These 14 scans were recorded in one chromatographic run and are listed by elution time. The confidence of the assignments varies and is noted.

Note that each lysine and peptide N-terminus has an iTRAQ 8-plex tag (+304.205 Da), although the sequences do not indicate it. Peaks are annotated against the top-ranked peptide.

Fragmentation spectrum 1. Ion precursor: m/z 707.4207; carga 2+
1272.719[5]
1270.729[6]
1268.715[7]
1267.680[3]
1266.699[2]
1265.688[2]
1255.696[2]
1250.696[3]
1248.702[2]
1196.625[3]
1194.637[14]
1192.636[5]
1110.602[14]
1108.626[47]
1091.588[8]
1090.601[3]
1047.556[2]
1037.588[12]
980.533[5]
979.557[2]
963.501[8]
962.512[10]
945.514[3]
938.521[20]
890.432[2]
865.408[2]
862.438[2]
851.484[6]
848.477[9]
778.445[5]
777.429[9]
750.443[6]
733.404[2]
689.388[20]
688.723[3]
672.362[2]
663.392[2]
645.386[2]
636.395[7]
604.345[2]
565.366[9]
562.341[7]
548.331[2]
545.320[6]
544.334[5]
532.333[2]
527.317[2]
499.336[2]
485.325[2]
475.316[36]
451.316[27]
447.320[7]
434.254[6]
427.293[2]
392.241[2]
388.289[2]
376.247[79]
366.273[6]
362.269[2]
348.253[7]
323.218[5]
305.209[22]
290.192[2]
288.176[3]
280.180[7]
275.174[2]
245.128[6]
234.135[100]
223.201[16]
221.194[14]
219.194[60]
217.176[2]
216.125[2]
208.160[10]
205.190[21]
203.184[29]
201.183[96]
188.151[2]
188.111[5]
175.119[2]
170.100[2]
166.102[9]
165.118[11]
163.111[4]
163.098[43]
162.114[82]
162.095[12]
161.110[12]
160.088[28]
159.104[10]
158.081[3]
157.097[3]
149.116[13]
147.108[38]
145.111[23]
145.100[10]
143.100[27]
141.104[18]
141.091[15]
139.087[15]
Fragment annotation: 451.316 (y1), 565.366 (y2), 636.395 (y3), 750.443 (y4), 851.484 (y5), 938.521 (y6), 1037.588 (y7), 376.247 (b1), 475.316 (b2), 562.341 (b3), 663.392 (b4), 777.429 (b5), 848.477 (b6), 962.512 (b7), 548.331 (y2-NH3), 733.404 (y4-NH3), 544.334 (b3-H2O), 645.386 (b4-H2O), 348.253 (a1), 447.320 (a2), 305.209 (cleaved tag)
Best candidate: AVSTNANK with an M+1 precursor
Estimated probability: 0.99

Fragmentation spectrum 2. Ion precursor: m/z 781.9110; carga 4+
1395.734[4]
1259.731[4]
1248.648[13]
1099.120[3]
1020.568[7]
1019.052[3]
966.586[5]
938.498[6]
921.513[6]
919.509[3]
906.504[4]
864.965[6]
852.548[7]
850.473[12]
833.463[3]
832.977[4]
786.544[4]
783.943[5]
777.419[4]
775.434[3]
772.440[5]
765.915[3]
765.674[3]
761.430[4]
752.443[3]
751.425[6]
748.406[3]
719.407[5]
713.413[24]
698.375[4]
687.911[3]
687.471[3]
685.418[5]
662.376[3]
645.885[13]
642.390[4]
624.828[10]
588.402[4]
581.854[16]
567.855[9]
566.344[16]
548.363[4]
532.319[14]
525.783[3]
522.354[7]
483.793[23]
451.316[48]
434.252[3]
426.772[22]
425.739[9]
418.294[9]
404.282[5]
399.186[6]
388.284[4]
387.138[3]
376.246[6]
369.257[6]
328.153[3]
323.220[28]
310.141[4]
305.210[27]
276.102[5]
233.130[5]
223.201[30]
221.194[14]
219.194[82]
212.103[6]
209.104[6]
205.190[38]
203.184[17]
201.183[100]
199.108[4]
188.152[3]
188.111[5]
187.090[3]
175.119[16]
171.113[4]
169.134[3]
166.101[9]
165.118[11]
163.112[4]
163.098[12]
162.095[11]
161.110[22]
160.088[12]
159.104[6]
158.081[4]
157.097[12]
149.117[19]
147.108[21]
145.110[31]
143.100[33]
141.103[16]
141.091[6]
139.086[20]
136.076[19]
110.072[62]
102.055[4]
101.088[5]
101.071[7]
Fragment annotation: 451.316 (y1), 566.344 (y2), 713.413 (y3), 850.473 (y4), 425.739 (y4++), 921.513 (y5), 525.783 (y6++), 1248.648 (y8), 624.828 (y8++), 1395.734 (y9), 698.375 (y9++), 369.257 (b1++), 852.548 (b2), 426.772 (b2++), 966.586 (b3), 483.793 (b3++), 532.319 (b4++), 581.854 (b5++), 645.885 (b6++), 719.407 (b7++), 864.965 (b9++), 938.498 (b10++), 777.419 (precursor-NH3++++), 310.141 (internal PTE-H2O), 328.153 (internal PTE), 399.186 (internal PTEA), 101.071 (Imm-Q), 102.055 (Imm-E), 110.072 (Imm-H), 136.076 (Imm-Y), 305.210 (cleaved tag)
Best candidate: KDNPVQM(+15.99)QYFPTEAHFDK with an M+1 precursor
Estimated probability: 0.99

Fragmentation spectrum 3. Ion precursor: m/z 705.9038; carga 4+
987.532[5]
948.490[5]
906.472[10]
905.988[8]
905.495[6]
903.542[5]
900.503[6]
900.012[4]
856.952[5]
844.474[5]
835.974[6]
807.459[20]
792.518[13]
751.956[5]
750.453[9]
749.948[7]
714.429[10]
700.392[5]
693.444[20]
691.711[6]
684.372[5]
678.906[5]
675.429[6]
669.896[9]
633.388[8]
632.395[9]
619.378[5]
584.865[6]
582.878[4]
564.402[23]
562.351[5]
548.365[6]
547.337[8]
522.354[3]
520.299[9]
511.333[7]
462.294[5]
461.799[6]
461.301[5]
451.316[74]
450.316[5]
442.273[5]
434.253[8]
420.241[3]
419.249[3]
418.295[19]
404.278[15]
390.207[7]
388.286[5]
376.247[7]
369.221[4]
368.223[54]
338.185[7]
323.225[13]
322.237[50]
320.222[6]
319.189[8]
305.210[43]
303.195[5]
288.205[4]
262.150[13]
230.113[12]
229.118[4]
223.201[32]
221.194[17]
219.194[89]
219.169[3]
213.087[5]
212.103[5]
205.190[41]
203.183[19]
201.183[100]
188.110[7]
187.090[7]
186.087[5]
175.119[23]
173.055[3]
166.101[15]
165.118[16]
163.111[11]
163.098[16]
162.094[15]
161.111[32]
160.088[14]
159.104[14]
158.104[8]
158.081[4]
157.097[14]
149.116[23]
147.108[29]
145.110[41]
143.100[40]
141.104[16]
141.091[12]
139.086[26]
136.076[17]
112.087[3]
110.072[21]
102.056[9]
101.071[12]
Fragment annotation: 451.316 (y1), 564.402 (y2), 693.444 (y3), 792.518 (y4), 461.799 (b3++), 511.333 (b4++), 584.865 (b5++), 678.906 (b7++), 714.429 (b8++), 749.948 (b9++), 807.459 (b10++), 835.974 (b11++), 900.012 (b12++), 675.429 (y3-H2O), 903.542 (y5-NH3), 619.378 (b6-H2O++), 669.896 (b7-H2O++), 101.071 (Imm-Q), 102.056 (Imm-E), 305.210 (cleaved tag), 750.453 (b9++ isotope)
Best candidate: KGQVFSTAADGQTQVEIK with an M+1 precursor
Estimated probability: 0.75
Not ruled out: KGQVFSTAADGQ(+0.98)TQVEIK [0.15]; KGQVFSTAADGQTQ(+0.98)VEIK [0.05]
Either deamidation, or the instrument picked a heavier isotope.

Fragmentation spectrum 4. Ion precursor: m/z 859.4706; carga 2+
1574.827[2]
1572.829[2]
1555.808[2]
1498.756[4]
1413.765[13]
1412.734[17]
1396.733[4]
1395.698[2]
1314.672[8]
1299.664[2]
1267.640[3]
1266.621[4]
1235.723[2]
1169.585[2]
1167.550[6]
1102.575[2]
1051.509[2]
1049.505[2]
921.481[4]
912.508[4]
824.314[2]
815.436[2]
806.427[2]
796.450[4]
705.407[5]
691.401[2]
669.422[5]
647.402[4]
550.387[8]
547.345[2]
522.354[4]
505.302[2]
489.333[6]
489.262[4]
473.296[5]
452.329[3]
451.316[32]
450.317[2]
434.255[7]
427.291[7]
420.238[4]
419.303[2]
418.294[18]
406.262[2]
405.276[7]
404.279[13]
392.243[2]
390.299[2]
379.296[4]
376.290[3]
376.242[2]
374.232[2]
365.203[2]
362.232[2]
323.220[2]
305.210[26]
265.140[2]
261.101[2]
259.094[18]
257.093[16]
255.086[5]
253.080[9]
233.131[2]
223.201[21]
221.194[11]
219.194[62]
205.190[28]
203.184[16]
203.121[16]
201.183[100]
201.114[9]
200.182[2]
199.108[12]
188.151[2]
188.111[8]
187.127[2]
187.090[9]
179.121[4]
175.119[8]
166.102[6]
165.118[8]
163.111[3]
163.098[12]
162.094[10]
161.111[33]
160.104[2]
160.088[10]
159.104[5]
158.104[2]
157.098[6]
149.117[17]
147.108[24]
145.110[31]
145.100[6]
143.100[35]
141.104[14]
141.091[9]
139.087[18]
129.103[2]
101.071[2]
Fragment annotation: 451.316 (y1), 550.387 (y2), 796.450 (y4), 418.294 (b1), 489.333 (b2), 705.407 (b4), 921.481 (b6), 1167.550 (b8), 1266.621 (b9), 647.402 (y3-H2O), 390.299 (a1), 305.210 (cleaved tag)
Best candidate: LATDTDMDVK with an M+1 precursor
Estimated probability: 0.70

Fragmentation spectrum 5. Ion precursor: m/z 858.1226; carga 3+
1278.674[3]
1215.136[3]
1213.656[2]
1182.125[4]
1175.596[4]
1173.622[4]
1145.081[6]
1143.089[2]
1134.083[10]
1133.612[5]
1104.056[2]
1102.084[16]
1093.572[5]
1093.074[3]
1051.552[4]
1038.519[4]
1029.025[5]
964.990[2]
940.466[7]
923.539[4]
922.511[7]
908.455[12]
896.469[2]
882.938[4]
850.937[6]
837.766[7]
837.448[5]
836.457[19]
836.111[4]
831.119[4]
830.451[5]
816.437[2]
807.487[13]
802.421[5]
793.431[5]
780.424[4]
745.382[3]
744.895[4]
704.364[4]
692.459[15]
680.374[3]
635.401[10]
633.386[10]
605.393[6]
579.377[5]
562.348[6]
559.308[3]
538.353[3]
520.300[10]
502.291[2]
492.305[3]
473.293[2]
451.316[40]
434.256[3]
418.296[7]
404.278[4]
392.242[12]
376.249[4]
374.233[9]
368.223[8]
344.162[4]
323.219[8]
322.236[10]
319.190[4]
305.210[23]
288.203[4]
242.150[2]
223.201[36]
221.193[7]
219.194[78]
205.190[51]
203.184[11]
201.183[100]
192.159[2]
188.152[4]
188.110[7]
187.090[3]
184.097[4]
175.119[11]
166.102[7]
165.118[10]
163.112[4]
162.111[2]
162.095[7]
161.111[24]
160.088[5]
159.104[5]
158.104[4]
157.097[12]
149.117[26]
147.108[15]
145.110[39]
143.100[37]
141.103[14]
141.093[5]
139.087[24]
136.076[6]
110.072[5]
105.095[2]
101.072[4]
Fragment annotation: 451.316 (y1), 579.377 (y2), 692.459 (y3), 807.487 (y4), 922.511 (y5), 1051.552 (y6), 1278.674 (y8), 896.469 (y12++), 392.242 (b1), 520.300 (b2), 633.386 (b3), 780.424 (b4), 704.364 (b9++), 882.938 (b12++), 562.348 (y2-NH3), 502.291 (b2-H2O), 492.305 (a2), 605.393 (a3), 836.457 (precursor-CH4SO+++), 101.072 (Imm-Q), 305.210 (cleaved tag)
Best candidate: SQLM(+15.99)IERDNIEDDLQK with an M+1 precursor
Estimated probability: 0.99

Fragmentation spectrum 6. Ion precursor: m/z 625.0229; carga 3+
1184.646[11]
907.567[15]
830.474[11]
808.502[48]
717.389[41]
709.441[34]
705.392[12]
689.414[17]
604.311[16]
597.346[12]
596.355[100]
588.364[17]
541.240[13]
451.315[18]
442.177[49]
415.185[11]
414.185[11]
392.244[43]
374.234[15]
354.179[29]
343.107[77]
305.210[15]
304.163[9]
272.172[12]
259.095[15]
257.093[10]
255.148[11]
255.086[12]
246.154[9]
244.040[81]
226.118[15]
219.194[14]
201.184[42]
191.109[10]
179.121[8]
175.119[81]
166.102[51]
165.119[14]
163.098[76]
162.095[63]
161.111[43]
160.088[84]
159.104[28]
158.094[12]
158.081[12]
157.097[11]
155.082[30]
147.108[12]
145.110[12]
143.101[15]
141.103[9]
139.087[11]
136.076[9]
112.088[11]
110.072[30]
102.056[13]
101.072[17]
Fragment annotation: 175.119 (y1), 246.154 (y2), 604.311 (y5), 717.389 (y6), 830.474 (y7), 392.244 (b1), 588.364 (b3), 689.414 (b4), 158.094 (y1-NH3), 101.072 (Imm-Q), 102.056 (Imm-E), 112.088 (Imm-R-NH3), 305.210 (cleaved tag)
Best candidate: SPVTPGAQLLEQTAR with an M+1 precursor
Estimated probability: 0.99

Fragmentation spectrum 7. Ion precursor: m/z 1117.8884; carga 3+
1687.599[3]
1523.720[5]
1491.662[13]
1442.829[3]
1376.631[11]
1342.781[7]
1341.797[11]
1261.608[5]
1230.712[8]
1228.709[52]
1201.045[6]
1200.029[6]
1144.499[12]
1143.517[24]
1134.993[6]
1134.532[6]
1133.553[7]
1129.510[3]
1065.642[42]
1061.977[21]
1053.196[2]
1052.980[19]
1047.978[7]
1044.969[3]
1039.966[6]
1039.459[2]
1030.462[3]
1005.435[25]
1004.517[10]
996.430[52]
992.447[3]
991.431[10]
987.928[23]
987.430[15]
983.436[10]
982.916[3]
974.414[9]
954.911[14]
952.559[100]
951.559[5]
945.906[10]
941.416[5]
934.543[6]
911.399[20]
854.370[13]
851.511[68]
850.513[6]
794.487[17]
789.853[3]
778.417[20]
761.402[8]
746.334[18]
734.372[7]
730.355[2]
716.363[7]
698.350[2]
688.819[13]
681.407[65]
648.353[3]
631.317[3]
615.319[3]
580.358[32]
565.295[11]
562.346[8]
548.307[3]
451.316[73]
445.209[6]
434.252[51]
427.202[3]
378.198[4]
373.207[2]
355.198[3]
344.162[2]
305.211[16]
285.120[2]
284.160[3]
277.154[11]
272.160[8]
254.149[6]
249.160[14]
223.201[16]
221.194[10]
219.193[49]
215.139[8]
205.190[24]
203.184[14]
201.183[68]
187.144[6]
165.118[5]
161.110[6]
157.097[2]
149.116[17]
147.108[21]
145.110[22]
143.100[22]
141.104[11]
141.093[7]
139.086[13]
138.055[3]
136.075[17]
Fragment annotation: 451.316 (y1), 580.358 (y2), 681.407 (y3), 794.487 (y4), 851.511 (y5), 952.559 (y6), 1065.642 (y7), 1228.709 (y8), 1341.797 (y9), 1442.829 (y10), 434.252 (b1), 565.295 (b2), 778.417 (b4), 1004.517 (b6), 1133.553 (b7), 1261.608 (b8), 631.317 (b8++), 1376.631 (b9), 688.819 (b9++), 1491.662 (b10), 746.334 (b10++), 789.853 (b11++), 854.370 (b12++), 911.399 (b13++), 954.911 (b14++), 1005.435 (b15++), 1061.977 (b16++), 1143.517 (b17++), 562.346 (y2-H2O), 934.543 (y6-H2O), 761.402 (b4-NH3), 945.906 (b14-H2O++), 996.430 (b15-H2O++), 1052.980 (b16-H2O++), 1134.993 (b17-NH3++), 187.144 (internal TI-CO), 215.139 (internal TI), 249.160 (internal IY-CO), 254.149 (internal ITG-H2O), 272.160 (internal ITG), 277.154 (internal IY), 373.207 (internal TGLT), 136.075 (Imm-Y), 305.211 (cleaved tag)
Best candidate: EMGRPEEQDDSENSTIYITGLTEK with an M+1 precursor
Estimated probability: 0.99

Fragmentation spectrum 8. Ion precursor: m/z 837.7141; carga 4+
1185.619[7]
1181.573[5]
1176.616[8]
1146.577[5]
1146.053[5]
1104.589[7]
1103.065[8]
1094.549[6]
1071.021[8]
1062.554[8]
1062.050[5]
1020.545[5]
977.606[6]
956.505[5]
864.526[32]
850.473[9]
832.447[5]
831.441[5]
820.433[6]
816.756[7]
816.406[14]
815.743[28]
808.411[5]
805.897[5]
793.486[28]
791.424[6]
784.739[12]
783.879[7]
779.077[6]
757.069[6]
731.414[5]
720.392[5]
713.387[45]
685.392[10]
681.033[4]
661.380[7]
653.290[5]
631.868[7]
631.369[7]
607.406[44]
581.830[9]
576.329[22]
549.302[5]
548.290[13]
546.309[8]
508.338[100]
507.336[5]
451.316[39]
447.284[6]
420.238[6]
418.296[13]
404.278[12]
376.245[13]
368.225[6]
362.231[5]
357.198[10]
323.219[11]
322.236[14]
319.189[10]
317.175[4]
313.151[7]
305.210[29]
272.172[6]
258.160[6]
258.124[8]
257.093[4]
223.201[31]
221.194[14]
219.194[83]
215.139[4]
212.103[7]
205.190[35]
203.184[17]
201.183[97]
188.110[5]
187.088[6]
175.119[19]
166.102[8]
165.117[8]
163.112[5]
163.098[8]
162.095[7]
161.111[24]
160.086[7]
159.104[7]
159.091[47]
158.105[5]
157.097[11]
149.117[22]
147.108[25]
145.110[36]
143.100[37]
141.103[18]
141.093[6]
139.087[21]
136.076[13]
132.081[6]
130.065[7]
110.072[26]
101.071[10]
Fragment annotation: 451.316 (y1), 508.338 (y2), 607.406 (y3), 793.486 (y4), 864.526 (y5), 977.606 (y6), 376.245 (b1), 447.284 (b2), 576.329 (b3), 713.387 (b4), 357.198 (b4++), 546.309 (b8++), 581.830 (b9++), 631.369 (b10++), 731.414 (b12++), 850.473 (b14++), 956.505 (b16++), 1020.545 (b18++), 757.069 (b20+++), 1185.619 (b21++), 1062.050 (b19-H2O++), 1176.616 (b21-H2O++), 685.392 (a4), 101.071 (Imm-Q), 110.072 (Imm-H), 159.091 (Imm-W), 305.210 (cleaved tag), 631.868 (b10++ isotope), 1062.554 (b19-H2O++ isotope)
Best candidate: AAEHPPALAVLSHTPDGATQTIAWVGK with an M+1 precursor
Estimated probability: 0.98

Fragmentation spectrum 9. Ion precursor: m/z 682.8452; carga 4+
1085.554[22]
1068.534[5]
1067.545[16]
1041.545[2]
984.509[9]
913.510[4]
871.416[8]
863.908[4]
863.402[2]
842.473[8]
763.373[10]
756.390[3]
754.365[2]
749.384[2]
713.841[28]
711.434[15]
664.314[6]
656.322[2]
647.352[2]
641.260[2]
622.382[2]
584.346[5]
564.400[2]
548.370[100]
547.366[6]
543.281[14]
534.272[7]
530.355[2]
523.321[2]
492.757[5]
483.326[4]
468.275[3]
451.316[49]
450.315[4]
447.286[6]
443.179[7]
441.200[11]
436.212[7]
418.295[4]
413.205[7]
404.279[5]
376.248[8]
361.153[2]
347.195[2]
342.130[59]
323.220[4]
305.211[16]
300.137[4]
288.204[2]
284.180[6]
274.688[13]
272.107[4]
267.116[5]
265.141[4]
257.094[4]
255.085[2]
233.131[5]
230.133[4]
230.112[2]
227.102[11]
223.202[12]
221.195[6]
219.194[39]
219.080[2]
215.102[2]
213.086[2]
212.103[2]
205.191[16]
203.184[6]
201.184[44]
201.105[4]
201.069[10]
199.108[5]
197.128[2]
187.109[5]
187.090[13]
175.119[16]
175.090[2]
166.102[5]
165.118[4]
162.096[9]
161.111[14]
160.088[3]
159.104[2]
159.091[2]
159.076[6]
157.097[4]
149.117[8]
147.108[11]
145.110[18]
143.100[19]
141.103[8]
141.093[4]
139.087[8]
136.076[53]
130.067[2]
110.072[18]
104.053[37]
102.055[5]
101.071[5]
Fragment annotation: 451.316 (y1), 548.370 (y2), 274.688 (y2++), 711.434 (y3), 842.473 (y4), 913.510 (y5), 376.248 (b1), 447.286 (b2), 584.346 (b3), 756.390 (b5), 871.416 (b6), 436.212 (b6++), 984.509 (b7), 492.757 (b7++), 1085.554 (b8), 543.281 (b8++), 656.322 (b10++), 713.841 (b11++), 763.373 (b12++), 530.355 (y2-H2O), 863.908 (y13-NH3++), 1067.545 (b8-H2O), 534.272 (b8-H2O++), 754.365 (b12-H2O++), 863.402 (b14-H2O++), 159.076 (internal SA), 187.109 (internal DV-CO), 199.108 (internal TP), 201.069 (internal MS-H2O), 212.103 (internal SAA-H2O), 215.102 (internal DV), 219.080 (internal MS), 227.102 (internal PE), 230.112 (internal SAA), 342.130 (internal PED), 361.153 (internal MSAA), 441.200 (internal PEDV), 443.179 (internal TPED), 102.055 (Imm-E), 104.053 (Imm-M), 110.072 (Imm-H), 136.076 (Imm-Y), 305.211 (cleaved tag)
Best candidate: AAHGDDITPEDVMSAAMYPK with an M+1 precursor
Estimated probability: 0.99

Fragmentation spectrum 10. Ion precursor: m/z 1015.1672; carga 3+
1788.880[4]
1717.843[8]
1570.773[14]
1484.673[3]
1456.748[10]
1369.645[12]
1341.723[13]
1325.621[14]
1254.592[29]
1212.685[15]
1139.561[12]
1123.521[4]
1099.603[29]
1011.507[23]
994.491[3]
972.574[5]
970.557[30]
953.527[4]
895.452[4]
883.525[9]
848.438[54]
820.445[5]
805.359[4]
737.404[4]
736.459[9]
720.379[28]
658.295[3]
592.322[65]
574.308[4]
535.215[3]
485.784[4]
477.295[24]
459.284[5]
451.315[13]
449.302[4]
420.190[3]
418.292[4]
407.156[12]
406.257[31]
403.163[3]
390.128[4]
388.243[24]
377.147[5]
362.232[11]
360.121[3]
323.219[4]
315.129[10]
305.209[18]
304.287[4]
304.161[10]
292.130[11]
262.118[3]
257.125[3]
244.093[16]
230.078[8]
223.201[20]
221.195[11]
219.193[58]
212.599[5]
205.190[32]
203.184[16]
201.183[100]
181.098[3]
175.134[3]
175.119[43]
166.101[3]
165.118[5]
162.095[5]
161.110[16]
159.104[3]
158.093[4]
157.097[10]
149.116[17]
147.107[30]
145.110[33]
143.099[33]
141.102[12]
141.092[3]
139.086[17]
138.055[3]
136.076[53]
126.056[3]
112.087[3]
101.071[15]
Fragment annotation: 175.119 (y1), 304.161 (y2), 736.459 (y3), 883.525 (y4), 970.557 (y5), 485.784 (y5++), 1099.603 (y6), 1212.685 (y7), 1341.723 (y8), 1456.748 (y9), 1570.773 (y10), 1717.843 (y11), 1788.880 (y12), 406.257 (b1), 477.295 (b2), 592.322 (b3), 720.379 (b4), 848.438 (b5), 1011.507 (b6), 1139.561 (b7), 1254.592 (b8), 1325.621 (b9), 158.093 (y1-NH3), 953.527 (y5-NH3), 459.284 (b2-H2O), 574.308 (b3-H2O), 449.302 (a2), 820.445 (a5), 230.078 (internal ND), 244.093 (internal DQ), 257.125 (internal QQ), 262.118 (internal FN), 292.130 (internal QY), 315.129 (internal ADQ), 407.156 (internal YQD), 535.215 (internal DQQY), 101.071 (Imm-Q), 112.087 (Imm-R-NH3), 136.076 (Imm-Y), 305.209 (cleaved tag)
Best candidate: TADQQYQDAFNDELESFKER with an M+1 precursor
Estimated probability: 0.99

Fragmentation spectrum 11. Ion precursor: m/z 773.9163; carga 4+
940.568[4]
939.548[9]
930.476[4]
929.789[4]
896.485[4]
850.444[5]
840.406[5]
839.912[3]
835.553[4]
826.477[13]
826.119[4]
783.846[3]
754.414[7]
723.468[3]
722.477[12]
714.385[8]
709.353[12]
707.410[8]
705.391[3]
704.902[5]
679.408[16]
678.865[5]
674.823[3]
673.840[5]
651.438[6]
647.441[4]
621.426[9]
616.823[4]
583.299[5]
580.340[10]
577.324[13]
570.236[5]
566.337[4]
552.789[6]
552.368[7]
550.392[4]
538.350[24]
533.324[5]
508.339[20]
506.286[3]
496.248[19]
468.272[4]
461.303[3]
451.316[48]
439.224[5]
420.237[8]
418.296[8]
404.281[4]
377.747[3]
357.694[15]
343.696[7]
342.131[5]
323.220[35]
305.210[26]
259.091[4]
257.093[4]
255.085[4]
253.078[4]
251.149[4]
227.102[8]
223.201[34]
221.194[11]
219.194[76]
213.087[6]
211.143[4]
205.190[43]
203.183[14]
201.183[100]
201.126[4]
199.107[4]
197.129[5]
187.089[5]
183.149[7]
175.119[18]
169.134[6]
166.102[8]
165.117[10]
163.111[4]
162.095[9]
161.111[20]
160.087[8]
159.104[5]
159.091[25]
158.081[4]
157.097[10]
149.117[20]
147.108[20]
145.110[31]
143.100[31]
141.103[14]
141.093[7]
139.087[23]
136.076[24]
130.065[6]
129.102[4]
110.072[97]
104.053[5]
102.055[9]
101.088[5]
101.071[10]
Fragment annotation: 451.316 (y1), 552.368 (y2), 722.477 (y4), 835.553 (y5), 707.410 (y10++), 506.286 (b2), 577.324 (b3), 714.385 (b4), 357.694 (b4++), 439.224 (b5++), 496.248 (b6++), 552.789 (b7++), 616.823 (b8++), 673.840 (b9++), 709.353 (b10++), 840.406 (b12++), 647.441 (y3-H2O), 101.071 (Imm-Q), 102.055 (Imm-E), 110.072 (Imm-H), 136.076 (Imm-Y), 305.210 (cleaved tag)
Best candidate: SNAHYNLQNAFN(+0.98)LAEQHLGLTK
Estimated probability: 0.45
Not ruled out: SNAHYNLQNAFNLAEQHLGLTK with an M+1 precursor [0.40]
Either deamidation, or the instrument picked a heavier isotope.

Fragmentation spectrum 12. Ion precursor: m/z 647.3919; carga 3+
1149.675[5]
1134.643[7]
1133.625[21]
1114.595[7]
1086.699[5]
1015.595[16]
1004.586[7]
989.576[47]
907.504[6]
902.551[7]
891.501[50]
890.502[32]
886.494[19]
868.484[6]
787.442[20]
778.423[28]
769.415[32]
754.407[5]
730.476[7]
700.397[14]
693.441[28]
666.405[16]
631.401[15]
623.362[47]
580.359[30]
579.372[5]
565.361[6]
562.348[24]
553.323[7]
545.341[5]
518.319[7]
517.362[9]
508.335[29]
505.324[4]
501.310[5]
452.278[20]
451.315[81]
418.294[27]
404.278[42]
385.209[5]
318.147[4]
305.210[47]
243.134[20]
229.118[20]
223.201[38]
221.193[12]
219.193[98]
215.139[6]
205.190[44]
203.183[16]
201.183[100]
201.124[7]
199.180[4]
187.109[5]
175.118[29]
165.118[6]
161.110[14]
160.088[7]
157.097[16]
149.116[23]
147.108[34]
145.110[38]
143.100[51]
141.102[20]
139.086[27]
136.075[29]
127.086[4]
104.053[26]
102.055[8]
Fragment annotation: 451.315 (y1), 580.359 (y2), 693.441 (y3), 418.294 (b1), 505.324 (b2), 778.423 (b5), 891.501 (b6), 1004.586 (b7), 1133.625 (b8), 562.348 (y2-H2O), 102.055 (Imm-E), 305.210 (cleaved tag)
Best candidate: ISESGLIEILEK with an M+1 precursor
Estimated probability: 0.99

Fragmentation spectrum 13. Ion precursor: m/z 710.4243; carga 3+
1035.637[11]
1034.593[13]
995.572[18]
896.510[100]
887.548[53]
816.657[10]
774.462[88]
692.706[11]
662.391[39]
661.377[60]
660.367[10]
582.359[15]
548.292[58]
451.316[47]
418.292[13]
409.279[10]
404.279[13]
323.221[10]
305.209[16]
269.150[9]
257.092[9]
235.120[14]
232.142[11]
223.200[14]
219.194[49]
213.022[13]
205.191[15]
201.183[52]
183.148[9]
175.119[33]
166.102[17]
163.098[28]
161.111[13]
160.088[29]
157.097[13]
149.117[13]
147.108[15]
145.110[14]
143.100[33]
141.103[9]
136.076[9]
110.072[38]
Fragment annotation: 175.119 (y1), 662.391 (y5), 896.510 (y7), 995.572 (y8), 548.292 (b3), 661.377 (b4), 774.462 (b5), 887.548 (b6), 1034.593 (b7), 235.120 (internal PH), 110.072 (Imm-H), 305.209 (cleaved tag)
Best candidate: GADILIFVVPHQFIVR with an M+1 precursor
Estimated probability: 0.99

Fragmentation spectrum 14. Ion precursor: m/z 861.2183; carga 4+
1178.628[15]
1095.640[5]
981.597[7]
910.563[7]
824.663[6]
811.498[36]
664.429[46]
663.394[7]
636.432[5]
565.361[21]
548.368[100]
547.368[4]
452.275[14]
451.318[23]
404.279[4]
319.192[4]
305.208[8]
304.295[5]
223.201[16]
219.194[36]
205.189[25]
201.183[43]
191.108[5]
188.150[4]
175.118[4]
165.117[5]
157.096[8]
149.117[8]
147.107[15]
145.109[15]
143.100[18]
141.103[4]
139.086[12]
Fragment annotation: 451.318 (y1), 548.368 (y2), 663.394 (y3), 452.275 (b1), 565.361 (b2), 664.429 (b3), 811.498 (b4), 910.563 (b5), 981.597 (b6), 1095.640 (b7), 1178.628 (y8-H2O), 636.432 (a3), 157.096 (internal GV), 305.208 (cleaved tag)
Best candidate: FLVFVANFDENDPKTFEGVDPK with an M+1 precursor
Estimated probability: 0.85
Not ruled out: FLVFVANFDEN(+0.98)DPKTFEGVDPK [0.05]
Either deamidation, or the instrument picked a heavier isotope.

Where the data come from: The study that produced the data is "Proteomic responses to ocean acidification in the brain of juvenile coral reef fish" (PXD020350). In terms of species, the sample is from Acanthochromis polyacanthus. Experimental condition: material: whole brain; time: juvenile, 5 weeks old; extract: protein, tryptic peptides, SCX fractionated; mixed channels: control and elevated CO2 (short-term, long-term, inter-generational) for sensitive and tolerant parental phenotypes. Proteolytic enzyme: trypsin. The spectra were recorded on Q Exactive HF.